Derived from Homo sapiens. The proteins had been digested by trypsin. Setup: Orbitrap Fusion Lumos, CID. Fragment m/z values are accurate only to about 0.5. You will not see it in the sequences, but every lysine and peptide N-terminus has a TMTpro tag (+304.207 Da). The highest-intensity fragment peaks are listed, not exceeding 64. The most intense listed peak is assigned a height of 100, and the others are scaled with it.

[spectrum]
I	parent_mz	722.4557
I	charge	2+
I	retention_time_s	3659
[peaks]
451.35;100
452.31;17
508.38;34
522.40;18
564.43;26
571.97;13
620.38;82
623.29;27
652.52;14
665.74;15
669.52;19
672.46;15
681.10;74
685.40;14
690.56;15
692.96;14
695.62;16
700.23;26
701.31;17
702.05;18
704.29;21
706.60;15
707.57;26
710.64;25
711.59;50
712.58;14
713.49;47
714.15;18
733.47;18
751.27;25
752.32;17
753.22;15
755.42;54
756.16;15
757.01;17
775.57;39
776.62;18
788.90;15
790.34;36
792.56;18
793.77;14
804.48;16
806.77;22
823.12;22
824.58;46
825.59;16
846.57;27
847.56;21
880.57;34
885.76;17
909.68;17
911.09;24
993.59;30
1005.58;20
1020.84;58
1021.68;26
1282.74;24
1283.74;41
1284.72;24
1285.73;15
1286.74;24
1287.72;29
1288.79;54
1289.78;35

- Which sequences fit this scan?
  SLDIFIK
Confidence: good

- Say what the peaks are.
  451.35 = y1; 452.31 = y1 M+1; 564.43 = y2; 620.38 = b3; 711.59 = y3; 712.58 = y3 M+1; 713.49 = p-H2O++; 733.47 = b4; 824.58 = y4; 825.59 = y4 M+1; 880.57 = b5; 993.59 = b6

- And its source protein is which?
  HEAT repeat-containing protein 1 (HEATR1, Q9H583), residues 1081 to 1087.

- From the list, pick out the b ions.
  b3, b4, b5 and b6.

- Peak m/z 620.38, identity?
  m/z 620.38 corresponds to b3, i.e. the first 3 residues (SLD), charge 1+.

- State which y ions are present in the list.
  y1, y2, y3 and y4.